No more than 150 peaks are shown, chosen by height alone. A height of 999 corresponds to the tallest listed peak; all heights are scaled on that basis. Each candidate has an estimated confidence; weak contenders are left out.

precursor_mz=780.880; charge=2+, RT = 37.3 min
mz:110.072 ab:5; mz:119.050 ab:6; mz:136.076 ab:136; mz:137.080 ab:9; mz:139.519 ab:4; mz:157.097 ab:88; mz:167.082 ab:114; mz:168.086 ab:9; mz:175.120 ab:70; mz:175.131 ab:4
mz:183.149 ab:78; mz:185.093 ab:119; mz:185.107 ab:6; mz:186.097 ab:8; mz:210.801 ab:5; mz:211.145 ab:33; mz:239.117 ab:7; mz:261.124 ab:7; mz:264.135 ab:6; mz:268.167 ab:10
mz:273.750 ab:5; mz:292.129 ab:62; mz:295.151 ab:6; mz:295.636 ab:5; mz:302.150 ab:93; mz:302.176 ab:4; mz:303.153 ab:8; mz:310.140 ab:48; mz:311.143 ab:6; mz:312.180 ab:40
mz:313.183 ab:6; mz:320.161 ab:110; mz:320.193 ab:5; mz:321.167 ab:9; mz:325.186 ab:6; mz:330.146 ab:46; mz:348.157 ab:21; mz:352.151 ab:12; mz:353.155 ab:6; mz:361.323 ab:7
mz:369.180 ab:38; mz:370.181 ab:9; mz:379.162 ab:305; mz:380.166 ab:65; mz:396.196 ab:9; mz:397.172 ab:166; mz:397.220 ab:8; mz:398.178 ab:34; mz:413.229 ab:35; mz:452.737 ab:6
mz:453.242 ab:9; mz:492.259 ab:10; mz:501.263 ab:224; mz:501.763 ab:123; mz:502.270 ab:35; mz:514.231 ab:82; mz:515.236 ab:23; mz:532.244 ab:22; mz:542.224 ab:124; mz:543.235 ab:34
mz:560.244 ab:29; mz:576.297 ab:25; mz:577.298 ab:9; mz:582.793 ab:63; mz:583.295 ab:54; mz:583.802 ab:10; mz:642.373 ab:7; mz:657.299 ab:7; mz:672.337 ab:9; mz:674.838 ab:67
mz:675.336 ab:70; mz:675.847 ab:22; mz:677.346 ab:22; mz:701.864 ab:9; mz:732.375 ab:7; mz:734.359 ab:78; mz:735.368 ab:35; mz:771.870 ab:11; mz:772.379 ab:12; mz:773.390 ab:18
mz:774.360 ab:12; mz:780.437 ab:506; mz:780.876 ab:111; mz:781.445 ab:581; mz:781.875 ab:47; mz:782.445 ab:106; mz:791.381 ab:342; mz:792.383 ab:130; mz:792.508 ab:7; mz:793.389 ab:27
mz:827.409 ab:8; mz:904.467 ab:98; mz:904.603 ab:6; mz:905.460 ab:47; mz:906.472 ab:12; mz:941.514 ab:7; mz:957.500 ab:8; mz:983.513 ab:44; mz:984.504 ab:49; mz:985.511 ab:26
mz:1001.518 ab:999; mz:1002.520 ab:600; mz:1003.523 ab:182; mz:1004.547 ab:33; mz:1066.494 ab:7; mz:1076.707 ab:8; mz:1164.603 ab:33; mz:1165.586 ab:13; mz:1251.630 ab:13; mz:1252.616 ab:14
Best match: [-17.0265]-QTPSYPLGGTYTHR
Confidence in the match: 0.99
Other contenders: none
Modifications: cyclisation to pyroglutamate on the N-terminus
Molecular formula: C70H101N19O22
Calculated monoisotopic mass: 1559.7369 Da
Protein match: Proto-oncogene serine/threonine-protein kinase mos (MOS, P00540)
Organism: Homo sapiens
Precursor neutral mass: 1559.745 Da
Ions assigned: 175.120 y1, 312.180 y2, 413.229 y3, 576.297 y4, 677.346 y5, 734.359 y6, 791.381 y7, 396.196 y7++, 904.467 y8, 452.737 y8++, 1001.518 y9, 501.263 y9++, 1164.603 y10, 582.793 y10++, 1251.630 y11, 674.838 y12++, 310.140 b3, 397.172 b4, 560.244 b5, 657.299 b6, 827.409 b8, 295.151 y2-NH3, 774.360 y7-NH3, 983.513 y9-H2O, 984.504 y9-NH3, 492.259 y9-H2O++, 292.129 b3-H2O, 379.162 b4-H2O, 542.224 b5-H2O, 185.093 a2, 369.180 a4, 532.244 a5, 771.870 p-H2O++, 772.379 p-NH3++, 780.876 p++, 183.149 int. PL-CO, 211.145 int. PL, 239.117 int. TH, 261.124 int. YP, 268.167 int. PLG, 325.186 int. PLGG, 330.146 int. PSY-H2O, 348.157 int. PSY, 110.072 imm(H), 136.076 imm(Y), 137.080 imm(Y) 13C, 186.097 a2 13C, 311.143 b3 13C, 313.183 y2 13C, 370.181 a4 13C, 380.166 b4-H2O 13C, 398.178 b4 13C, 501.763 y9++ 13C, 577.298 y4 13C, 583.295 y10++ 13C, 583.802 y10++ 13C2, 675.336 y12++ 13C, 735.368 y6 13C, 792.383 y7 13C, 793.389 y7 13C2, 985.511 y9-NH3 13C, 1002.520 y9 13C, 1003.523 y9 13C2

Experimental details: Origin (species): Homo sapiens. The method of fragmentation was HCD.